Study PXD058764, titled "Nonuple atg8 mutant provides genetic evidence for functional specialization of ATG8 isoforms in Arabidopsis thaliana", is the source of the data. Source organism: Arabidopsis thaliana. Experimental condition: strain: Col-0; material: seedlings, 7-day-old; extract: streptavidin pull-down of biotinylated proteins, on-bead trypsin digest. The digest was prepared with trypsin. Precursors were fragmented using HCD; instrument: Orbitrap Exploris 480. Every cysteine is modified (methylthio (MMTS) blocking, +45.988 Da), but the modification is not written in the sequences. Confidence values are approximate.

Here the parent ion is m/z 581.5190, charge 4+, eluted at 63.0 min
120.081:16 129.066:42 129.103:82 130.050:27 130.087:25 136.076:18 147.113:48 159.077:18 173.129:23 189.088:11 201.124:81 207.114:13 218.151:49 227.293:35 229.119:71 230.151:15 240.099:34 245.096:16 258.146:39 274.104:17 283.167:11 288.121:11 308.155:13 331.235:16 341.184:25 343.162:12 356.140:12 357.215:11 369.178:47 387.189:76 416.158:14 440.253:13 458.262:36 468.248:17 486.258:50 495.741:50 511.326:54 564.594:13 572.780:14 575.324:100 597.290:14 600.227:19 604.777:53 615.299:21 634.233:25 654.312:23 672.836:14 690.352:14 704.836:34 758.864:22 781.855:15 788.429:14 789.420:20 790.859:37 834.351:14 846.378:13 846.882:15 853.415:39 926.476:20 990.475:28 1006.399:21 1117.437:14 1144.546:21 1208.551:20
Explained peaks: 147.11 is y1 | 218.15 is y2 | 331.24 is y3 | 575.32 is y5 | 690.35 is y6 | 853.42 is y7 | 990.48 is y8 | 495.74 is y8^2+ | 1208.55 is y10 | 604.78 is y10^2+ | 654.31 is y11^2+ | 704.84 is y12^2+ | 790.86 is y14^2+ | 229.12 is b2 | 387.19 is b4 | 486.26 is b5 | 615.30 is b6 | 129.10 is y1-H2O | 130.09 is y1-NH3 | 511.33 is y5-CH4SO | 789.42 is y7-CH4SO | 926.48 is y8-CH4SO | 1144.55 is y10-CH4SO | 572.78 is y10-CH4SO^2+ | 672.84 is y12-CH4SO^2+ | 758.86 is y14-CH4SO^2+ | 781.86 is y14-H2O^2+ | 846.38 is y15-NH3^2+ | 369.18 is b4-H2O | 468.25 is b5-H2O | 597.29 is b6-H2O | 201.12 is a2 | 458.26 is a5 | 159.08 is int TG | 245.10 is int PM[+15.9949] | 258.15 is int TGV | 274.10 is int GDT | 288.12 is int ETG | 356.14 is int SMH | 416.16 is int HYD | 136.08 is Y immonium | 846.88 is y15-NH3^2+ M+1
Candidate peptides:
  VETGVEQGDTVSMHYDPM[+15.9949]IAK (99%)
Mods: oxidation on M18; Elemental formula: C98H155N25O36S2; Theoretical neutral mass: 2322.0508 Da; Matched intensity: 77%; Bonds covered: 15 of 20; Order taken from the database: V1-E2, T3-G4, G8-D9, S12-M13, P17-M18